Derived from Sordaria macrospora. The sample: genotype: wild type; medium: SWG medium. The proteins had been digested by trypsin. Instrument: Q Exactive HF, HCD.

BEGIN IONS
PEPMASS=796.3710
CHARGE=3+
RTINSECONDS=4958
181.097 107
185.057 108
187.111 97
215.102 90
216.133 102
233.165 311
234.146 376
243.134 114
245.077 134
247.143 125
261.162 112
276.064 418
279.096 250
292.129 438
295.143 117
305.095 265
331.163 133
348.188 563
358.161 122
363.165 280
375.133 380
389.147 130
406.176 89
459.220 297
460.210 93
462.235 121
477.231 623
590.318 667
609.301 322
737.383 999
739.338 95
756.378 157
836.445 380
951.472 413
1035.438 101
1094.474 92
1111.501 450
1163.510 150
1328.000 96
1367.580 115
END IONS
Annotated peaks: y2 (234.146), y3 (348.188), y4 (477.231), y5 (590.318), y6 (737.383), y7 (836.445), y8 (951.472), y9 (1111.501), b4 (462.235), b5 (609.301), b6 (756.378), b9 (1163.510), y2-H2O (216.133), y3-NH3 (331.163), y4-H2O (459.220), y4-NH3 (460.210), y9-NH3 (1094.474), b6-NH3 (739.338), internal DV (215.102), internal FI-CO (233.165), internal EL (243.134), internal DE (245.077), internal VF (247.143), internal FI (261.162), internal C(+57.02)D (276.064), internal YD (279.096), internal YQ (292.129), internal FF (295.143), internal DEL (358.161), internal AYQ (363.165), internal C(+57.02)DV (375.133), internal LC(+57.02)D (389.147)
Hits:
* VAYQFFYDELC(+57.02)DVFIENSK [0.99]
Calculated mass: 2386.0828 Da; Precursor error: +3.5 ppm; Explained intensity: 90%; Cleavages seen: 12 of 18; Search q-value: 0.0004; Protein match: Valine--tRNA ligase, mitochondrial (SMACR_05409, A0A8S8ZMW2); Location: 835-853; Precursor neutral mass: 2386.091 Da